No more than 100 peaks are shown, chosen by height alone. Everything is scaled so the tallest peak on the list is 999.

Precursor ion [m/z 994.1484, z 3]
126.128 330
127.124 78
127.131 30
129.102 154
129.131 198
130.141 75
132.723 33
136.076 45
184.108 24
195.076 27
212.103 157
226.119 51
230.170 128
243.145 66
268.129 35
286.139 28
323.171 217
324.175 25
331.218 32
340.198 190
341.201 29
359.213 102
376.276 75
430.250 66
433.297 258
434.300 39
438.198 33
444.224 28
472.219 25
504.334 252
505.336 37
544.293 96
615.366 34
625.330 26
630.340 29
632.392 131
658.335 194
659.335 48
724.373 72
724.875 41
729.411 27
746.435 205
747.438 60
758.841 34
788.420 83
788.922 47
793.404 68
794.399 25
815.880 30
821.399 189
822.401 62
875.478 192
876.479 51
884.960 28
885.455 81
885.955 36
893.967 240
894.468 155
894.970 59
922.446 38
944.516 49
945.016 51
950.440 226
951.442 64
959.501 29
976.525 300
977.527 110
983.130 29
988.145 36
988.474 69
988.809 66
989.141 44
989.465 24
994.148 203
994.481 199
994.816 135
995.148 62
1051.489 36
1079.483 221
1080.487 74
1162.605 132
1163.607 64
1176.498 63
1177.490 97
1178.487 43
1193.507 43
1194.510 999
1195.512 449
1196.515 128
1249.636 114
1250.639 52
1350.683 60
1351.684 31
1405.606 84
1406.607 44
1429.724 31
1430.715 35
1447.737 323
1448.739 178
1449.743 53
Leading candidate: EANNYEEDPNK[TMT6plex]PTSWTENQAGK[TMT6plex]
Confidence: very strong, 99%
Precursor error: -0.6 ppm; Intensity explained: 47%; Bonds covered: 11 of 21; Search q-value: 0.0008; Protein: Secretogranin-3 (SCG3, Q8WXD2); Organism: Homo sapiens; Measured neutral mass: 2979.423 Da
Fragment matches: y1 = 376.276, y2 = 433.297, y3 = 504.334, y4 = 632.392, y5 = 746.435, y6 = 875.478, y7 = 976.525, y8 = 1162.605, y9 = 1249.636, y10 = 1350.683, y11 = 1447.737, y11^2 = 724.373, b12^2 = 815.880, y4-NH3 = 615.366, y5-NH3 = 729.411, y7-NH3 = 959.501, y11-H2O = 1429.724, y11-NH3 = 1430.715, b11-NH3^2 = 758.841, precursor-H2O^3 = 988.145, precursor^3 = 994.148, internal PTS-H2O = 268.129, internal PTS = 286.139, internal PTSW = 472.219, immonium Y = 136.076, cleaved tag = 230.170, reporter ion = 126.128, reporter ion = 127.124, reporter ion = 127.131, reporter ion = 129.131, reporter ion = 130.141, y2 13C = 434.300, y3 13C = 505.336, y11^2 13C = 724.875, y5 13C = 747.438, y6 13C = 876.479, y7 13C = 977.527, precursor-H2O^3 13C = 988.474, precursor-H2O^3 13C2 = 988.809, precursor-H2O^3 13C3 = 989.141, precursor^3 13C = 994.481, precursor^3 13C2 = 994.816, precursor^3 13C3 = 995.148, y8 13C = 1163.607, y9 13C = 1250.639, y10 13C = 1351.684, y11 13C = 1448.739, y11 13C2 = 1449.743

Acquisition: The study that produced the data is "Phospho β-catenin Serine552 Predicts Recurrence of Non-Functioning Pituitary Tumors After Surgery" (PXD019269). Biological source: Homo sapiens. The sample: material: pituitary tumour tissue; clinical group: non-functioning pituitary tumour; extract: TiO2 phosphopeptide enrichment; tmt channels: non-invasive/non-recurrent (126), invasive (127, 129), recurrent (130); fraction: bRPLC fraction 7. Proteins were digested with trypsin. The mass spectrometer used was LTQ Orbitrap, with HCD as the fragmentation method.